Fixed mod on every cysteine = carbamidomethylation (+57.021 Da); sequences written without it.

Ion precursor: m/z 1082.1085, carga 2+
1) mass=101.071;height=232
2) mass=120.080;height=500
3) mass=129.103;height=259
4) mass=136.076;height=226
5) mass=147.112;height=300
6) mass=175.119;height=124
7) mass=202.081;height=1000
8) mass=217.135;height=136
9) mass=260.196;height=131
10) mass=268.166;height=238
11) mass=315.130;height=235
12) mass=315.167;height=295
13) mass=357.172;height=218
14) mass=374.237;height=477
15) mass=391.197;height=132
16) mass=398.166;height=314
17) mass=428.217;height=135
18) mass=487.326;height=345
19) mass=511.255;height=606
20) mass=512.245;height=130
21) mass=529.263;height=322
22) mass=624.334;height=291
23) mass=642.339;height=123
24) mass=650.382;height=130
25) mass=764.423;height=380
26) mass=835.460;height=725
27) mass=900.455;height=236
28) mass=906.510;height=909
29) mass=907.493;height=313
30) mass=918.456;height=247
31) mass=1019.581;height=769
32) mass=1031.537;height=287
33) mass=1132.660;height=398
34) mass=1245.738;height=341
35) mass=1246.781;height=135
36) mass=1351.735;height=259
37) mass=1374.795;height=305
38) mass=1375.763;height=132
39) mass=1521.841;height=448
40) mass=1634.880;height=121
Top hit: IDQATLFELILAANYLNIK
Confidence: confident
Modifications: none
Molecular formula: C101H163N23O29
Theoretical neutral mass: 2162.1987 Da
Precursor error: +1.7 ppm
Intensity explained: 76%
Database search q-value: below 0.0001
Organism: Arabidopsis thaliana
Precursor neutral mass: 2162.202 Da
Stretches of unproven order: I1-Q3
Labelled peaks:
  147.112 y1
  260.196 y2
  374.237 y3
  487.326 y4
  650.382 y5
  764.423 y6
  835.460 y7
  906.510 y8
  1019.581 y9
  1132.660 y10
  1245.738 y11
  1374.795 y12
  1521.841 y13
  357.172 b3
  428.217 b4
  529.263 b5
  642.339 b6
  918.456 b8
  1031.537 b9
  129.103 y1-H2O
  511.255 b5-H2O
  512.245 b5-NH3
  624.334 b6-H2O
  900.455 b8-H2O
  315.130 internal-DQA
  391.197 internal-NYL
  101.071 imm. Q
  120.080 imm. F
  136.076 imm. Y

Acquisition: Taxon: Arabidopsis thaliana. Percoll-gradient nuclei isolation from seedlings; nuclear proteins stacked in SDS-PAGE gel, in-gel trypsin digestion; nanoAcquity nanoLC coupled to Q Exactive Plus, data-dependent acquisition, label-free XIC quantification (Proline). Recorded for this sample: strain: Col-0; material: seedling nuclei; time: 15-day-old seedlings; medium: MS medium with 1% sucrose; extract: nuclear protein extract. Enzymatic digestion was performed using trypsin. Data acquired on Q Exactive Plus.